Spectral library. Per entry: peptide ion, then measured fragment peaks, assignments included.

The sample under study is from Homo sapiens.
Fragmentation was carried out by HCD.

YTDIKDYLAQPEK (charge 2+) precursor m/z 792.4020
129.103 37 y1-H2O
130.087 10 y1-NH3
136.076 31 imm. Y
147.113 15 y1
192.102 12
199.108 11 internal-PE-CO
201.124 9
227.103 19 internal-PE
237.124 11 a2
242.186 4 internal-IK
247.107 5 b2-H2O
258.145 4 y2-H2O
265.118 14 b2
272.173 2
276.155 8 y2
279.098 4 internal-DY
284.007 3
355.198 4 y3-H2O
362.135 24 b3-H2O
373.209 100 y3
380.145 43 b3
392.180 8 internal-DYL
437.713 2
463.219 4 internal-DYLA
465.236 16 a4
483.257 3 y4-H2O
484.241 10 y4-NH3
493.232 8 b4
501.269 8 y4
520.277 3 internal-IKDY
546.289 4 y9^2
572.306 15 y5
573.292 4
591.314 4
602.831 5 y10^2
623.320 2
660.345 8 y11^2
665.652 3
685.391 10 y6
702.347 8 y12-NH3^2
710.868 13 y12^2
712.848 3
718.346 3 b6-H2O
719.370 11
720.364 3
721.361 9
736.354 10 b6
737.354 12
783.397 3 p-H2O^2
783.901 8
848.452 13 y7
874.417 7
899.410 8 b7
963.478 29 y8
1012.497 4 b8
1013.502 5 b8+i
1030.526 3
1084.535 3
1091.574 37 y9
1204.668 6 y10
1211.616 15
1212.603 10
1319.682 5 y11
1320.679 5 y11+i
Posterior probability: 99%

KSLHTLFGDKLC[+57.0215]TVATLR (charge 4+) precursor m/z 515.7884
110.071 56 imm. H
120.081 57 imm. F
127.086 3
129.102 100
130.065 3
130.086 8
133.043 8 imm. C(cam)
136.075 15
147.112 10
158.092 7 y1-NH3
159.092 6
171.149 12
173.128 10
175.119 32 y1
186.124 7 y3-H2O^2
187.144 17
211.131 6
225.130 8 b4-NH3^2
226.119 9
233.164 3 internal-LF-CO
233.643 7 b4^2
239.114 5 internal-HT
244.130 6 internal-DK
251.151 8 internal-LH
261.160 5 internal-LF
266.647 11
271.177 9 y2-NH3
272.175 3
275.655 7 b5-NH3^2
283.140 8
284.166 11 b5^2
288.203 6 y2
309.193 8
310.179 7
318.199 3
318.695 6
320.133 3
326.711 6
338.183 8 internal-SLH
389.250 12 y3
414.237 3 b7^2
439.231 5 internal-SLHT
448.220 6 internal-FGDK
460.286 48 y4
466.277 11 b4
484.325 8
531.312 12 y9^2
532.297 3 y14^3
534.310 6
543.295 3
549.317 8 b5-H2O
550.312 6
559.356 19 y5
561.305 7
571.977 9
583.398 3
617.331 12 y11^2
660.402 25 y6
690.867 26 y12^2
747.412 8 y13^2
780.426 5
797.937 7 y14^2
820.432 47 y7
933.514 22 y8
Posterior probability: 99%

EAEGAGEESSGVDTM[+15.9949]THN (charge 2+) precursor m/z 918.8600
113.222 5
143.724 6
166.243 6
258.110 9 internal-AEG
286.375 8
294.952 58
324.969 9
330.136 8 b3
369.142 16 b4-H2O
404.575 13
426.472 9
440.178 51 b5-H2O
458.190 17 b5
518.201 10 y4
619.258 28 y5
626.242 33 b7-H2O
644.247 29 b7
734.280 90 y6
754.307 62 y15^2
755.291 38 b8-H2O
773.297 20 b8
818.828 34 y16^2
819.327 53 y16^2+i
886.863 15 p-CH4SO^2
890.358 62 y8
891.373 17
900.864 33
901.344 17
909.862 48 p-H2O^2
910.366 71 p-NH3^2
977.407 52 y9
1064.440 88 y10
1085.454 18 b12-H2O
1103.447 38 b12
1193.469 65 y11
1194.490 41
1305.017 13
1379.544 100 y13
Posterior probability: 99%

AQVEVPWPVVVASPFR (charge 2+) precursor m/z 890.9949
101.072 5 imm. Q
120.082 3 imm. F
129.103 10
133.062 3
169.135 7 internal-VP-CO
171.114 4 internal-VA
173.093 4
175.120 5 y1
183.078 10 b2-NH3
183.114 3
187.072 3
197.129 6 internal-VP
200.104 59 b2
201.089 8
201.123 4 internal-VE-CO
211.109 3 internal-VE-H2O
212.104 5
215.140 3
228.135 3 internal-QV
229.120 25 internal-VE
254.151 8
256.148 5 internal-PW-CO
282.148 3 b3-NH3
284.141 11 internal-PW
299.173 31 b3
300.158 4
325.189 4
328.189 15 internal-VEV
329.148 4
330.131 6
340.152 4
357.179 4 internal-QVE
365.184 3
383.195 4
385.173 4
398.243 3
399.227 5
400.222 6 a4
410.203 5 b4-H2O
411.184 5
419.242 5 y3
428.216 36 b4
439.221 4
482.266 7
486.291 3 y9^2
499.290 6 a5
506.276 5 y4
510.260 4 b5-NH3
527.286 11 b5
577.312 5 y5
579.329 4 y10^2
676.383 7 y6
752.438 4
767.518 22
775.450 4 y7
883.477 3
937.625 6
971.572 25 y9
1155.618 4
1156.601 5
1157.646 5 y10
1254.706 100 y11
1353.773 6 y12
1482.826 4 y13
Posterior probability: 99%

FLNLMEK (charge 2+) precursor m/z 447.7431
110.072 1
120.081 100 imm. F
129.103 7 y1-H2O
130.087 5 y1-NH3
136.076 1
147.113 7 y1
149.024 21
149.045 9
150.046 2
151.042 2
167.034 2
167.056 5
169.052 2
175.119 2
183.113 3
185.165 1
200.140 4 internal-LN-CO
201.107 2
201.124 1
223.064 1
225.044 4
227.042 1
228.135 11 internal-LN
229.119 3
233.165 57 a2
240.135 5
258.146 16 y2-H2O
261.091 7 internal-ME
261.161 2 b2
276.157 12 y2
284.011 5
288.204 2
315.138 2
326.987 9
329.198 1
341.019 6
341.219 1 internal-LNL
343.017 26
344.997 4
351.202 1
359.029 15
359.176 8 internal-NLM
361.027 77
374.170 2
376.186 1
390.047 1
407.197 17 y3
431.091 1
433.963 1
459.269 2
488.219 2 internal-NLME
489.215 1
498.668 1
515.272 1
520.284 11 y4
546.293 1
617.300 6 y5-NH3
618.296 2
634.325 28 y5
635.316 22
645.735 1
666.378 1
747.408 8 y6
748.402 6
Posterior probability: 99%

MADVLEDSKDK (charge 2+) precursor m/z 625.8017
101.072 19
102.056 15 imm. E
104.053 39 imm. M
110.072 49
120.081 15
129.066 9
129.103 68 y1-H2O
130.069 19
130.087 18 y1-NH3
136.076 100
137.104 19
137.117 37
143.118 14
147.113 28 y1
155.127 33
157.134 9
159.076 9
175.090 67 a2
175.119 23
185.128 19
187.108 31
201.124 22
203.085 46 b2
215.103 19
216.135 10
223.108 17
229.117 15
242.159 9
244.093 11
245.077 13
262.140 15 y2
265.119 21
268.212 25
273.135 10
286.141 13 internal-ADV
293.115 14
301.129 25
318.112 99 b3
343.164 15
358.161 33 internal-LED
389.186 34 a4
417.181 17 b4
474.267 10
477.269 27 y4
510.240 12
524.762 15 y9^2
560.282 21 y10^2
568.285 17
589.296 31
592.294 23 y5
632.283 12
681.383 12
703.329 12 y6-H2O
721.337 47 y6
742.348 21
745.371 10
834.421 81 y7
841.410 11
844.444 12
933.491 23 y8
955.483 9
956.512 14
1048.520 40 y9
1119.552 20 y10
Posterior probability: 99%